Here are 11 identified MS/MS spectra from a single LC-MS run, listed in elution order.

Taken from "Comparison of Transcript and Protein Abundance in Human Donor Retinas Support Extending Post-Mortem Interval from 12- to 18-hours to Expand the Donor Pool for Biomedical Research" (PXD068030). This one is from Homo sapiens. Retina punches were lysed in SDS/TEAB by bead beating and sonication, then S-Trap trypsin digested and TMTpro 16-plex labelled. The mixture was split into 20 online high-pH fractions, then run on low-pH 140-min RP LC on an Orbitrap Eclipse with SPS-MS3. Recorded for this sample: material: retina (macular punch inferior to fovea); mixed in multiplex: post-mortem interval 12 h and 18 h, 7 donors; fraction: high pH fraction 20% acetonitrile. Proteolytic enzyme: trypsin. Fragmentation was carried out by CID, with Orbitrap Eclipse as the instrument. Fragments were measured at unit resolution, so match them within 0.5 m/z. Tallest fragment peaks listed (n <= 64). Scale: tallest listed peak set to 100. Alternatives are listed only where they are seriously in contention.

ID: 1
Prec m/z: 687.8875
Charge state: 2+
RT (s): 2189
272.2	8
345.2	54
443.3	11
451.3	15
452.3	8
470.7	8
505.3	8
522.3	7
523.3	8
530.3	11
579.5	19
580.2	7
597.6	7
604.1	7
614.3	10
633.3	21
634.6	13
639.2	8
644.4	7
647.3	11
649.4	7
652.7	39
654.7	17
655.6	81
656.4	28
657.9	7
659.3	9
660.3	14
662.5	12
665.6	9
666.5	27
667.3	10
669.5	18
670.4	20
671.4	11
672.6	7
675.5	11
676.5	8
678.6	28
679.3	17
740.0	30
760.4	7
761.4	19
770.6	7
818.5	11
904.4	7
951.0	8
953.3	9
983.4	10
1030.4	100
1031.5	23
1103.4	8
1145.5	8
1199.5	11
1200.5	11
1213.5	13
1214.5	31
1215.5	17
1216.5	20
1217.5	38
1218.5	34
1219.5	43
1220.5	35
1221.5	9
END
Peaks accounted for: 1030.4 [b7]; 345.2 [y3]; 1031.5 [b7 13C]; 633.3 [b3]; 761.4 [b4]; 443.3 [y4-17]; 818.5 [b5]; 614.3 [y6]; 983.4 [y9]; 505.3 [b2]
Assignment: [TMTpro]-SLQQGPDGLR
Certainty: near certain
Mass error: +1.2 ppm
Source protein: TRIO and F-actin-binding protein (TRIOBP, Q9H2D6)
Organism: Homo sapiens

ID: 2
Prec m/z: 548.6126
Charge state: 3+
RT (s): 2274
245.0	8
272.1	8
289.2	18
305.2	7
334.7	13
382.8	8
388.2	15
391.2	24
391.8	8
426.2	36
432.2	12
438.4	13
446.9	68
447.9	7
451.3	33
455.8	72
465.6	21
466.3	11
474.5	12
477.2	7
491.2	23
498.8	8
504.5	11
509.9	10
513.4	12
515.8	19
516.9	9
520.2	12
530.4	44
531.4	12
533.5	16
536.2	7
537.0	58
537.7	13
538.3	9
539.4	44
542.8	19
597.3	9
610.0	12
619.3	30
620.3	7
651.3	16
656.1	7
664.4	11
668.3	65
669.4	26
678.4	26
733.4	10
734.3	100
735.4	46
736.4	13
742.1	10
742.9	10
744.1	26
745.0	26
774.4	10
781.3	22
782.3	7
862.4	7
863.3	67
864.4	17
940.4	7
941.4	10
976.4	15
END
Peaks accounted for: 734.3 [b3]; 455.8 [y7^2+]; 863.3 [b4]; 668.3 [y5]; 426.2 [y3]; 619.3 [b2]; 678.4 [b8^2+]; 669.4 [y5 13C]; 391.2 [y6^2+]; 491.2 [b1]; 781.3 [y6]; 542.8 [precursor-18^3+]; 289.2 [y2]; 864.4 [b4 13C]; 651.3 [y5-17]; 976.4 [b5]; 334.7 [y5^2+]; 610.0 [b7^2+]; 513.4 [y8^2+]; 272.1 [y2-17]; 782.3 [y6 13C]; 620.3 [b2 13C]; 536.2 [y4-18]
Assignment: [TMTpro]-WQDELNQHNR
Certainty: near certain
Mass error: +1.4 ppm
Source protein: Cytosolic endo-beta-N-acetylglucosaminidase (ENGASE, Q8NFI3)
Organism: Homo sapiens

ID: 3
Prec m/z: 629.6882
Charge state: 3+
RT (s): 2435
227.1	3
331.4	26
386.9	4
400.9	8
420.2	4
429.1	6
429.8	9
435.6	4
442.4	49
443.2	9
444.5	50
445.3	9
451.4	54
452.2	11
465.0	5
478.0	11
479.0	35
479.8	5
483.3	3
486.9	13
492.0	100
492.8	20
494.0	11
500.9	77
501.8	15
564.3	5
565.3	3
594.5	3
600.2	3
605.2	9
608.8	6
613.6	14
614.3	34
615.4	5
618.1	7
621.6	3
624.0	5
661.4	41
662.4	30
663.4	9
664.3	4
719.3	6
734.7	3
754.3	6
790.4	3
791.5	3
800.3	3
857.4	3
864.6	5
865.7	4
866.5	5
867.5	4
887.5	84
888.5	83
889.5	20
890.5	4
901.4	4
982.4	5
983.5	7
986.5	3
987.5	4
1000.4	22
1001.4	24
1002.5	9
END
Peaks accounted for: 492.0 [b6-18^2+]; 887.5 [y5]; 500.9 [b6^2+]; 451.4 [y1 or b5^2+]; 444.5 [y5^2+]; 442.4 [b5-18^2+]; 661.4 [y3]; 331.4 [y3^2+]; 1000.4 [b6]; 605.2 [b8-18^2+ or b8-17^2+]; 400.9 [b4^2+]; 982.4 [b6-18]; 564.3 [y2]; 420.2 [b1]; 901.4 [b5]; 790.4 [y4]; 734.7 [y10^2+]; 800.3 [b4]; 986.5 [y6]
Assignment: [TMTpro]-DQDHTVPEPLK[TMTpro]
Certainty: near certain
Mass error: +1.7 ppm
Source protein: Microtubule-associated protein 6 (MAP6, Q96JE9)
Organism: Homo sapiens

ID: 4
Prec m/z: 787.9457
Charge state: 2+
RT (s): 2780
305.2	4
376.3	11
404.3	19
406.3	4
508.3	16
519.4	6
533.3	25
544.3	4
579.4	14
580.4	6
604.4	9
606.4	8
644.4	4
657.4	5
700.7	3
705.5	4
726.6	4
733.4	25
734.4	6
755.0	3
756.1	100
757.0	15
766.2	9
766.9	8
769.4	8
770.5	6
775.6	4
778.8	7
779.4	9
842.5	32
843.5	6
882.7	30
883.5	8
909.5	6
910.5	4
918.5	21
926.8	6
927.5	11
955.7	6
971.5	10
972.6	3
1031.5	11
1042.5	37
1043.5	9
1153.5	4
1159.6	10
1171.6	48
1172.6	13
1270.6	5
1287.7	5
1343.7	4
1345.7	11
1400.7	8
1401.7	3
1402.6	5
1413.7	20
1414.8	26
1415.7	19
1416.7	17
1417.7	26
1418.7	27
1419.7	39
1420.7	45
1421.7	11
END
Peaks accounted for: 1171.6 [y10]; 1042.5 [y9]; 842.5 [y7]; 733.4 [b4]; 533.3 [b2]; 918.5 [b6]; 404.3 [b1]; 1172.6 [y10 13C]; 376.3 [a1]; 1031.5 [b7]; 1159.6 [b8]; 971.5 [y8]; 604.4 [b3]; 1043.5 [y9 13C]; 1400.7 [b10]; 734.4 [b4 13C]; 843.5 [y7 13C]; 1270.6 [b9-17]; 657.4 [y5]; 1287.7 [b9]; 544.3 [y4]; 705.5 [a4]; 1153.5 [y10-18]; 1401.7 [b10 13C]; 972.6 [y8 13C]
Assignment: [TMTpro]-VEAEGQLQQLR
Certainty: near certain
Mass error: +1.3 ppm
Source protein: Rootletin (CROCC, Q5TZA2)
Organism: Homo sapiens

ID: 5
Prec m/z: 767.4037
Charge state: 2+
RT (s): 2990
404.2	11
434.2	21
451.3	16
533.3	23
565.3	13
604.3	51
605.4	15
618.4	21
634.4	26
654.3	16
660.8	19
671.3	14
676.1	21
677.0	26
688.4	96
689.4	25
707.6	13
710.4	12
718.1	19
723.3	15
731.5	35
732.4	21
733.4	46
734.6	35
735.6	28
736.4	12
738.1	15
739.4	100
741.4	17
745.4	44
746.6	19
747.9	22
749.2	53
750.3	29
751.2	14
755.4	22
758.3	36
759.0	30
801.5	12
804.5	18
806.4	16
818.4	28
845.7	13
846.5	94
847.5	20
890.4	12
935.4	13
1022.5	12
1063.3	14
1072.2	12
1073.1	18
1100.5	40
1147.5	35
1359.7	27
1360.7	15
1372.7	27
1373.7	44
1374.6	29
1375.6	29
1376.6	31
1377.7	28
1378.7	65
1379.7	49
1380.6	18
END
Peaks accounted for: 688.4 [y6]; 846.5 [b5]; 733.4 [b4]; 1100.5 [y10]; 758.3 [precursor-18^2+]; 1147.5 [b8]; 1359.7 [b10]; 689.4 [y6 13C]; 434.2 [b1]; 847.5 [b5 13C]; 1360.7 [b10 13C]; 671.3 [y6-17]; 801.5 [y7]
Assignment: [TMTpro]-EGNQIPGFPDR
Certainty: near certain
Mass error: +1.3 ppm
Source protein: Rab-like protein 3 (RABL3, Q5HYI8)
Organism: Homo sapiens

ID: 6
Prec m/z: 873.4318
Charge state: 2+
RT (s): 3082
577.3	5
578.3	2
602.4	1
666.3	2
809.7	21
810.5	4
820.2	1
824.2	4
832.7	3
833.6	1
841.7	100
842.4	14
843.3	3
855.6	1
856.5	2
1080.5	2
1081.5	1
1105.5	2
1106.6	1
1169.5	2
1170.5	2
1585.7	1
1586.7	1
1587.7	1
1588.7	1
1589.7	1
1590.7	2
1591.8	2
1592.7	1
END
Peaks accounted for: 577.3 [y5]; 1169.5 [b7]; 578.3 [y5 13C]; 666.3 [b3]; 1170.5 [b7 13C]
Assignment: [TMTpro]-M[Oxidation]VDM[Oxidation]LQDSFPAR
Certainty: very likely
Mass error: +2.4 ppm
Source protein: Retinaldehyde-binding protein 1 (RLBP1, P12271)
Organism: Homo sapiens

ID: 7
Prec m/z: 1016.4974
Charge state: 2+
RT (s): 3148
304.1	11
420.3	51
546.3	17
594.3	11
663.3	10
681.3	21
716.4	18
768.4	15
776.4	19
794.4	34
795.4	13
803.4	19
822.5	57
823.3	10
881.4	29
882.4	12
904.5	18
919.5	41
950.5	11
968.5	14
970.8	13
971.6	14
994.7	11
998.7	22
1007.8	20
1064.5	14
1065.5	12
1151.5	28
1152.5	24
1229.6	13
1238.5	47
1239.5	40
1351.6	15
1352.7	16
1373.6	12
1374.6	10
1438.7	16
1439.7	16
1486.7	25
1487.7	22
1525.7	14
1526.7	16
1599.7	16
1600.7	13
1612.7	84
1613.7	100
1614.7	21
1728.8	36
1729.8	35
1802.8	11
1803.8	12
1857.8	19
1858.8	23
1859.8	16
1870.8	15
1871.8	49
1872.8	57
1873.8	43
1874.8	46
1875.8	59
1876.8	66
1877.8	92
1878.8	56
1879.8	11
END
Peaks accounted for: 1613.7 [y15 13C]; 1612.7 [y15]; 420.3 [b1]; 1238.5 [y11]; 1239.5 [y11 13C]; 1728.8 [b14]; 1729.8 [b14 13C]; 794.4 [b5]; 881.4 [b6]; 1151.5 [y10]; 1486.7 [b12]; 1152.5 [y10 13C]; 1858.8 [b15 13C]; 1487.7 [b12 13C]; 681.3 [b4]; 1007.8 [precursor-18^2+]; 803.4 [y7]; 1857.8 [b15]; 776.4 [b5-18]; 904.5 [y8]; 716.4 [y6]; 546.3 [y4]; 1438.7 [y13]; 1439.7 [y13 13C]; 1526.7 [y14 13C]; 1599.7 [b13]; 1352.7 [y12 13C]; 1351.6 [y12]; 1525.7 [y14]; 1064.5 [y9]; 968.5 [b7]; 1600.7 [b13 13C]; 795.4 [b5 13C]; 1229.6 [b9]; 882.4 [b6 13C]; 1373.6 [b11]; 950.5 [b7-18]; 304.1 [y2]; 594.3 [b3]; 1374.6 [b11 13C]; 663.3 [b4-18]
Assignment: [TMTpro]-DSSSLSSC[Carbamidomethyl]TSGILEER
Certainty: near certain
Mass error: +2.5 ppm
Source protein: Cdc42 effector protein 4 (CDC42EP4, Q9H3Q1)
Organism: Homo sapiens

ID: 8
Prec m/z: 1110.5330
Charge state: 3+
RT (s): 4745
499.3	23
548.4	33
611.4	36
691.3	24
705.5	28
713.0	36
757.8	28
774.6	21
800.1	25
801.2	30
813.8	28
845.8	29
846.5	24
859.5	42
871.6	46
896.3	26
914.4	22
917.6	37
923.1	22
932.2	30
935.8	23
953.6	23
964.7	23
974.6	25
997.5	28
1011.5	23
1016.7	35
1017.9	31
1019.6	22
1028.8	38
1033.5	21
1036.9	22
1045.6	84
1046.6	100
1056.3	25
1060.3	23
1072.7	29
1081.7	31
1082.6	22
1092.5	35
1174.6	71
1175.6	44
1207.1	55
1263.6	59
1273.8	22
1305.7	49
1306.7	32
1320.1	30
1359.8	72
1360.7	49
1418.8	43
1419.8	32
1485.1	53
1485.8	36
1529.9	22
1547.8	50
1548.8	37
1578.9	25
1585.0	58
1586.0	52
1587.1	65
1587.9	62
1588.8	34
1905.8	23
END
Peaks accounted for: 1046.6 [y18^2+]; 1263.6 [b17^2+]; 1207.1 [b16^2+]; 1485.1 [b21^2+]; 871.6 [b10^2+]; 1418.8 [b20-18^2+]; 1028.8 [b13^2+]; 917.6 [y7]; 713.0 [b7^2+]; 1320.1 [b18^2+]; 813.8 [b9^2+]; 691.3 [y5]; 964.7 [b12^2+]; 935.8 [b11^2+]; 1905.8 [y16]; 953.6 [y16^2+]; 1273.8 [y10]
Assignment: [TMTpro]-K[TMTpro]EEENADSDDEGELQDLLSQDWR
Certainty: near certain
Mass error: -1.7 ppm
Source protein: Zinc finger protein 830 (ZNF830, Q96NB3)
Organism: Homo sapiens

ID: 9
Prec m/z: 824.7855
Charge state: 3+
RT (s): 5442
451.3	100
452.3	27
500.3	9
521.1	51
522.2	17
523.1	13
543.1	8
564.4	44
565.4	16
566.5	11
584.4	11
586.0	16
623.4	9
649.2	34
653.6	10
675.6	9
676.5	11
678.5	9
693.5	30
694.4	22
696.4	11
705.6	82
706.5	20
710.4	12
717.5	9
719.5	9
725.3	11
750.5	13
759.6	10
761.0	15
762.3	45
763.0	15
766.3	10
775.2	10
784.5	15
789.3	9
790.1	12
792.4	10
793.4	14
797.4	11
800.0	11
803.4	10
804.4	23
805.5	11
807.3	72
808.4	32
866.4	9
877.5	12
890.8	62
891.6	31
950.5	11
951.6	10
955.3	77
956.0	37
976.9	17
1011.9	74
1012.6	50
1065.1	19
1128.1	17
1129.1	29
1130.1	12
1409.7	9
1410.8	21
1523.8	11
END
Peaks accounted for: 451.3 [y1]; 705.6 [b10^2+]; 955.3 [b14^2+]; 1011.9 [b15^2+]; 890.8 [b13^2+]; 762.3 [b11^2+]; 564.4 [y2]; 649.2 [b9^2+]; 693.5 [y3]; 452.3 [y1 13C]; 565.4 [y2 13C]; 950.5 [y5]; 676.5 [y3-17]; 696.4 [b10-18^2+]; 584.4 [b8^2+]; 653.6 [y8^2+]; 866.4 [b5]; 1409.7 [b10]
Assignment: [TMTpro]-VEVYADADEILQEEIK[TMTpro]
Certainty: very likely
Mass error: +2.2 ppm
Source protein: E3 ubiquitin-protein ligase BRE1B (RNF40, O75150)
Organism: Homo sapiens

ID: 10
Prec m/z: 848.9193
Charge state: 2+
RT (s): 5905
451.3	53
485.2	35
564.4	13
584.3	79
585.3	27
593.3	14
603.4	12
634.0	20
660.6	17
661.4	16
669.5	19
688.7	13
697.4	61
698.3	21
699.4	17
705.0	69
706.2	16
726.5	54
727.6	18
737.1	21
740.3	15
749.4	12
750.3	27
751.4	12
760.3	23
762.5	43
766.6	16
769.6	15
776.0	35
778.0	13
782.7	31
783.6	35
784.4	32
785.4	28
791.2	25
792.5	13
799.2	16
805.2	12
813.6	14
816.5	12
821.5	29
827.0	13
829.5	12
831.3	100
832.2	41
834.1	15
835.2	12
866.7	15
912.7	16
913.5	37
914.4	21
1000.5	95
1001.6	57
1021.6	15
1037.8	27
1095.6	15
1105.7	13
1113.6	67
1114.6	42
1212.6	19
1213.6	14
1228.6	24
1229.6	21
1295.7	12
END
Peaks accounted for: 1000.5 [y8]; 584.3 [b5]; 705.0 [y12^2+]; 1113.6 [y9]; 697.4 [b6]; 1001.6 [y8 13C]; 762.5 [y13^2+]; 1114.6 [y9 13C]; 913.5 [y7]; 485.2 [b4]; 750.3 [y6]; 585.3 [b5 13C]; 914.4 [y7 13C]; 698.3 [b6 13C]; 1212.6 [y10]; 1095.6 [y9-18]; 1213.6 [y10 13C]; 603.4 [y5]; 751.4 [y6 13C]
Assignment: [Acetyl]-MDPVVLSYM[Oxidation]DSLLR
Certainty: near certain
Mass error: +1.7 ppm
Source protein: Sentrin-specific protease 8 (SENP8, Q96LD8)
Organism: Homo sapiens

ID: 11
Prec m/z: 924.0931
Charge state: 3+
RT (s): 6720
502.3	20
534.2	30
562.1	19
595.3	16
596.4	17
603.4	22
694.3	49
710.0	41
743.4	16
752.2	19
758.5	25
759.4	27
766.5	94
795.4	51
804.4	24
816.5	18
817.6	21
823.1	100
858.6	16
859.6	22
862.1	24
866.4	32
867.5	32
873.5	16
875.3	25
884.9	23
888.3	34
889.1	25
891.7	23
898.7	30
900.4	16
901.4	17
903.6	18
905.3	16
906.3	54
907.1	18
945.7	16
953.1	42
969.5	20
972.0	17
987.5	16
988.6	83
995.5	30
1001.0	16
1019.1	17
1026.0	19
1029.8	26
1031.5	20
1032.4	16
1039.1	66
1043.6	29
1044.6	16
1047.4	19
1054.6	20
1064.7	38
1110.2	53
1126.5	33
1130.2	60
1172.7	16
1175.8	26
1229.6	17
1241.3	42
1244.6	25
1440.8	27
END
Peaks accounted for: 823.1 [b11^2+]; 766.5 [b10^2+]; 988.6 [b14^2+]; 1039.1 [b15^2+]; 1110.2 [b16-18^2+]; 795.4 [y6]; 694.3 [y5]; 1241.3 [b18^2+]; 953.1 [b13^2+]; 888.3 [b12^2+]; 1126.5 [y9]; 866.4 [y7]; 534.2 [y4]; 995.5 [y8]; 1175.8 [b17^2+]; 1031.5 [b6]; 1032.4 [b6 13C]
Assignment: [TMTpro]-EYGFTEEEEIIMEATC[Carbamidomethyl]LMDR
Certainty: very likely
Mass error: +2.4 ppm
Source protein: Nesprin-2 (SYNE2, Q8WXH0)
Organism: Homo sapiens